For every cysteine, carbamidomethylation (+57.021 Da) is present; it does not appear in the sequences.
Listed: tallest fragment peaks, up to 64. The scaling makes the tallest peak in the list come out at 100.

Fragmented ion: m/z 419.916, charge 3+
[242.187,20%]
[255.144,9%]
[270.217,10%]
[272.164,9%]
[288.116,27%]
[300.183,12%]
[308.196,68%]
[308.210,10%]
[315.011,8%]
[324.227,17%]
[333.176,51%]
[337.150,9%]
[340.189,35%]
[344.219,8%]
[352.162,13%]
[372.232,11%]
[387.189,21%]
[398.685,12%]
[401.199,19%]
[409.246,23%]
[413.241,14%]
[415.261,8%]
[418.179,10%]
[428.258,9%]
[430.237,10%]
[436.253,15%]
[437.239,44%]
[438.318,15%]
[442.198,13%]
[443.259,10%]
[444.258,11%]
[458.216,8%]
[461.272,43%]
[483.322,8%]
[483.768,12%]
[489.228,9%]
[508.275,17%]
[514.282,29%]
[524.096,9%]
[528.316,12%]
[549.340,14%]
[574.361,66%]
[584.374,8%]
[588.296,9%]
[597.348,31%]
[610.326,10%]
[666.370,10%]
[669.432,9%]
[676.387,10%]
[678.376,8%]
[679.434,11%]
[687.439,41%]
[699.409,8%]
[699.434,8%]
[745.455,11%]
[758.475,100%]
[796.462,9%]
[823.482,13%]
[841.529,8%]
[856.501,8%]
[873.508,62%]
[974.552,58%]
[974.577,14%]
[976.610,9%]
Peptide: IAVTDALLKGEK
Confidence: 99%
Calculated mass: 1256.7340 Da; Explained intensity: 44%; Bond coverage: 7 of 11; Observed mass: 1256.726 Da; Order not shown by the fragments: I1-V3, G10-K12
Peak labels:
- 758.475: y7
- 574.361: y5
- 873.508: y8
- 974.552: y9
- 333.176: y3
- 461.272: y4
- 687.439: y6
- 288.116: internal-TDA
- 387.189: internal-AVTD
- 413.241: internal-DALL
- 528.316: y10-H2O++
- 443.259: y4-H2O
- 666.370: b7-H2O
- 428.258: y8-H2O++
- 669.432: y6-H2O
- 344.219: y6++

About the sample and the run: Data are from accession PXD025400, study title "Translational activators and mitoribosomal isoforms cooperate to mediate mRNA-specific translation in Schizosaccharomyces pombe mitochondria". Taxon: Schizosaccharomyces pombe 927. Conditions of this sample: material: mitochondria; extract: anti-cMyc immunoprecipitate. Protease for the digest: trypsin. Measurements were performed with timsTOF Pro as the instrument.